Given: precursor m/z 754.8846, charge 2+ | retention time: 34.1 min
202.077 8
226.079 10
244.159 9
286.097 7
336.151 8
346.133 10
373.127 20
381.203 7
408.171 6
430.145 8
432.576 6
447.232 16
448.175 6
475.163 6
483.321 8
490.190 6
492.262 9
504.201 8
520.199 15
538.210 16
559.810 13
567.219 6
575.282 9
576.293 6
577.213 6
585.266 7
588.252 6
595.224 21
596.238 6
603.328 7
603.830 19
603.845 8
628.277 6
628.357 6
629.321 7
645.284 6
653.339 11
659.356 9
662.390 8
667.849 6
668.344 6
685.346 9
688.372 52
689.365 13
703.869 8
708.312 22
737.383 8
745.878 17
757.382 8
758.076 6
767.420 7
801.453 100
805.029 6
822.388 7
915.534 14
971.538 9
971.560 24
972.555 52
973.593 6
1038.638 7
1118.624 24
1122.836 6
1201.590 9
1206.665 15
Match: SSESFGIIIQHYK
ID confidence: high
Calculated mass: 1507.7671 Da; Error: -8.2 ppm; Explained intensity: 47%; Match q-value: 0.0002; Observed mass: 1507.755 Da
What each peak is: 286.097 is b3-H2O, 373.127 is b4-H2O, 447.232 is y3, 520.199 is b5-H2O, 538.210 is b5, 559.810 is y9^2, 575.282 is y4, 577.213 is b6-H2O, 595.224 is b6, 603.328 is y10^2, 667.849 is y11^2, 688.372 is y5, 708.312 is b7, 745.878 is precursor-H2O^2, 801.453 is y6, 971.560 is y8, 1118.624 is y9

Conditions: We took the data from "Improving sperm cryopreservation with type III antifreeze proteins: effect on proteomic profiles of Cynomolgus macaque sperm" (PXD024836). Sample details: organism: Macaca fascicularis; material: sperm. Protein cleavage by trypsin. MS instrument: timsTOF Pro.